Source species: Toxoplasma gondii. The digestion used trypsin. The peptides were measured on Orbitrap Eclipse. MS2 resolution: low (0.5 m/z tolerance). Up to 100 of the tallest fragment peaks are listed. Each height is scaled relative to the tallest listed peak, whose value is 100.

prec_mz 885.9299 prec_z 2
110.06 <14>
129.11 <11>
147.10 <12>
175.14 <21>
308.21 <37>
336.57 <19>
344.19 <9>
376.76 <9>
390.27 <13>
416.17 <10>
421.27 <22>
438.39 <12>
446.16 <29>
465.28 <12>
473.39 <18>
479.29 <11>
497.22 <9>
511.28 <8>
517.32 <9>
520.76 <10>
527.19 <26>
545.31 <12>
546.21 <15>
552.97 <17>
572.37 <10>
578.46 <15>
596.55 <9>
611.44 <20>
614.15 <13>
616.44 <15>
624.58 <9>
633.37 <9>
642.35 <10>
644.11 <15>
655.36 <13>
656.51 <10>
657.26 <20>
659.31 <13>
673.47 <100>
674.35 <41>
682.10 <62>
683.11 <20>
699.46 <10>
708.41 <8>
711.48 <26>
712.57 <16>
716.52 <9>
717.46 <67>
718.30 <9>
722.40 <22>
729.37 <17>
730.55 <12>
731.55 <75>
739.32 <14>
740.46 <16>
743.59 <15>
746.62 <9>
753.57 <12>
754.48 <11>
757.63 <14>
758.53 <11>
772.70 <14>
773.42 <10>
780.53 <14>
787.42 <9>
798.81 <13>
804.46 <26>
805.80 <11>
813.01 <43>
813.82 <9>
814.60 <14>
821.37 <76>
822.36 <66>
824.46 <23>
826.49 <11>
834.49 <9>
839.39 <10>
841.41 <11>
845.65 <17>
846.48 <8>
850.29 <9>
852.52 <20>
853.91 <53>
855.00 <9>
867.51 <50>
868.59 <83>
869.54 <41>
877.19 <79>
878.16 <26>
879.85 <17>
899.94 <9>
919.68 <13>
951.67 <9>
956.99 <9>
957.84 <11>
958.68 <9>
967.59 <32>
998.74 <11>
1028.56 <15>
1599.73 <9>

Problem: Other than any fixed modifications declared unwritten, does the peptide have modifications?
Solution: No modification to report.

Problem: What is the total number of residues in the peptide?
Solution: Number of residues: 16.

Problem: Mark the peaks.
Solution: 147.10 -> y1 +K; 804.46 -> y7; 446.16 -> b4; 545.31 -> b5 +V; 753.57 -> b7 +HA; 852.52 -> b8 +V; 967.59 -> b9 +D; 731.55 -> b14(2+); 813.01 -> b15(2+) +Y; 787.42 -> y7-NH3; 527.19 -> b5-H2O; 834.49 -> b8-H2O; 517.32 -> a5; 129.11 -> a1 or y1-H2O; 682.10 -> b6 or b13(2+); 877.19 -> p-H2O(2+); 110.06 -> imm(H)

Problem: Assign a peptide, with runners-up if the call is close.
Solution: RSSDVHAVDHSGNVYK, probability 99%

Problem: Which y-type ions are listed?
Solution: y1 and y7.

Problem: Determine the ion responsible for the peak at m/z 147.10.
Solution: Ion: y1. m/z: 147.10. Corresponds to the last residue (K), charge 1+.

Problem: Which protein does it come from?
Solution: Myosin-A (O00934), residues 19 to 34; it is shared, with other genes numbering 1.